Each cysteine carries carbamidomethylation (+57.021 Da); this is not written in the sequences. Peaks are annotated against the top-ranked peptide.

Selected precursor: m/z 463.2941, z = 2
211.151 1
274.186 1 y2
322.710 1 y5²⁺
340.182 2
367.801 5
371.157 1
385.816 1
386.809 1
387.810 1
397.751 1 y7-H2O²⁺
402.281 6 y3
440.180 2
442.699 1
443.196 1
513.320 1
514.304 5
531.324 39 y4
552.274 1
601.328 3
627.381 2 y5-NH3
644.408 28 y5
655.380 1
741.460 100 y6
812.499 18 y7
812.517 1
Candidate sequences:
1. LAPIEKVR	near certain
Modifications: none
Calculated mass: 924.5757 Da
Precursor mass error: -2.2 ppm
Matched intensity: 87%
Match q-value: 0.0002
From protein: Stalk cross-band protein StpA (stpA, A0A0H3CCF8)
Precursor neutral mass: 924.574 Da
Order not fixed by the main ion series: V7-R8

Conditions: Species sampled: Caulobacter vibrioides NA1000. Proteolysis: trypsin. The spectra were recorded on timsTOF Pro.